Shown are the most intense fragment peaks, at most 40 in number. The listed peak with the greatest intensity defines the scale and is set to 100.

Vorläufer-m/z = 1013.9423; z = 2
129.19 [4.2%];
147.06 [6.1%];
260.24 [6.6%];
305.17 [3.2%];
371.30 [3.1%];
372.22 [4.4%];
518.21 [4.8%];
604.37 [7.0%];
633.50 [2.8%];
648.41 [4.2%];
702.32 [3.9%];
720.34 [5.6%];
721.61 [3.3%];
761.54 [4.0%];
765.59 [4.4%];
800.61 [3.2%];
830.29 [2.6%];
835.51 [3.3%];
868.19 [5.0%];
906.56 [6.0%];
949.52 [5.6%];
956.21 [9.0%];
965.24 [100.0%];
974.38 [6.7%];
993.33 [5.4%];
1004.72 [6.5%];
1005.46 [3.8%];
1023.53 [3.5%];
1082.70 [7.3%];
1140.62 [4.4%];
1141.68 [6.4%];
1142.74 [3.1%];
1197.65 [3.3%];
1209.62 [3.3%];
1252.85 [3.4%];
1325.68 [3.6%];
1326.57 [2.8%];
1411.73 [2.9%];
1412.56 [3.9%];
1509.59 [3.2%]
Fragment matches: 147.06 [y1 +K], 260.24 [y2 +L], 633.50 [y5 +DEE], 720.34 [y6 +S], 1197.65 [y11], 1325.68 [y13 +GA], 830.29 [b7], 993.33 [b8 +Y], 1509.59 [b14], 129.19 [y1-H2O], 371.30 [y3-H2O], 604.37 [b5-H3PO4], 1023.53 [b10-H3PO4], 1209.62 [b12-H3PO4], 1411.73 [b14-H3PO4], 835.51 [b16-H3PO4++], 965.24 [prec-H3PO4++], 1326.57 [y13 isotope]
First choice: SQRYS(ph)GAYGASVSDEELK
How sure: 55%
Not ruled out: S(ph)QRYSGAYGASVSDEELK [45%]
The peaks do not settle the modification site.
Protein's organism: Homo sapiens

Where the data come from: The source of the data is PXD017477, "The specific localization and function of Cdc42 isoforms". Species: Homo sapiens. The sample: strain: HEK; material: cell lysate; extract: GFP-Trap immunoprecipitation, on-bead trypsin/LysC digest; time: 2 days after transfection. Protease for the digest: trypsin. Which instrument and fragmentation? Orbitrap Fusion and HCD. Fragment m/z values are accurate only to about 0.5.